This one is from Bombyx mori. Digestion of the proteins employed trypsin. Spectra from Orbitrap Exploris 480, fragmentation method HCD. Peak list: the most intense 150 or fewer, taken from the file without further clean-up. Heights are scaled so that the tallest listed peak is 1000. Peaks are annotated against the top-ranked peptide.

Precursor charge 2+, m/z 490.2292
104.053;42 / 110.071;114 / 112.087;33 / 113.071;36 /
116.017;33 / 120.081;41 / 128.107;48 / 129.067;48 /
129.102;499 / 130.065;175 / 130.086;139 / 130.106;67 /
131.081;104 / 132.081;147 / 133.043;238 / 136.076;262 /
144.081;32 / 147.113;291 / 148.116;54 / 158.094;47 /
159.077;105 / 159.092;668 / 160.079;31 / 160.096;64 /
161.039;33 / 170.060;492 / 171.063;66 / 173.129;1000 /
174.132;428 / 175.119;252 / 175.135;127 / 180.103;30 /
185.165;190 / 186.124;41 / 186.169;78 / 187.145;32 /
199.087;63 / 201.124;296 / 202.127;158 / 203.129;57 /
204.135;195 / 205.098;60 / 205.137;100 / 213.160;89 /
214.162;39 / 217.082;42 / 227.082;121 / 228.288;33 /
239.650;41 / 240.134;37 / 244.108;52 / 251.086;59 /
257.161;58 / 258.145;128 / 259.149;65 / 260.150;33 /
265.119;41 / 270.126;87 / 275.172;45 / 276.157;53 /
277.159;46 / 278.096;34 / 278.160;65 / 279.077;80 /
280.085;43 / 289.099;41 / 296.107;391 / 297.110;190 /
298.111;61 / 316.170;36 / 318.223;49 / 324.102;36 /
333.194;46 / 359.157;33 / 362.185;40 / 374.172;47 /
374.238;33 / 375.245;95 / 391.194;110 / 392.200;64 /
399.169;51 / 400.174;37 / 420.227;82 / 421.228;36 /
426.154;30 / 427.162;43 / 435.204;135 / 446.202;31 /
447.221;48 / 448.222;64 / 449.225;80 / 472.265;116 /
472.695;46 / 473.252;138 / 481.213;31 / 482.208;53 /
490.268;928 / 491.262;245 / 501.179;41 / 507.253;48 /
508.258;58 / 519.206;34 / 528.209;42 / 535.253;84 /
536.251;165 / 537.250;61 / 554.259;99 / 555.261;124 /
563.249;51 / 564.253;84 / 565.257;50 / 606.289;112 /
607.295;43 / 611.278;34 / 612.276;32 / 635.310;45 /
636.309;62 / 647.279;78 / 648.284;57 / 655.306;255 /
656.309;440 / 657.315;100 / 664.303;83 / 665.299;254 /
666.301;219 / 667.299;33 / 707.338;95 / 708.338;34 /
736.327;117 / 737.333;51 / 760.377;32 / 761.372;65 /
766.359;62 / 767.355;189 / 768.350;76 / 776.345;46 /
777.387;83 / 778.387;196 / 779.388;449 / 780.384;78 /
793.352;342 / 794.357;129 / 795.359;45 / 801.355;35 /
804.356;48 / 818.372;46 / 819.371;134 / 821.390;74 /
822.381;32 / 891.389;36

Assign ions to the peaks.
- 129.10: y1-H2O
- 130.09: y1-NH3
- 130.11: y1-H2O 13C
- 131.08: a2
- 147.11: y1
- 148.12: y1 13C
- 159.08: b2
- 159.09: imm W
- 160.08: b2 13C
- 160.10: imm W 13C
- 316.17: y2-NH3
- 333.19: y2
- 374.17: b4
- 420.23: y3
- 421.23: y3 13C
- 446.20: y8-NH3++
- 535.25: y4
- 606.29: y5
- 607.30: y5 13C
- 707.34: y6
- 708.34: y6 13C
- 804.36: y7-NH3
- 821.39: y7
- 891.39: y8-NH3

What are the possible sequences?
ASNTADSWK
Estimated probability: 99%
Other possibilities: n/a
Likely co-fragmented peptide: WGAETC(cam)QK [z=2] - b2 244.11, y2 275.17, y3 435.20, y4 536.25, y5 665.30, y6 736.33, y7 793.35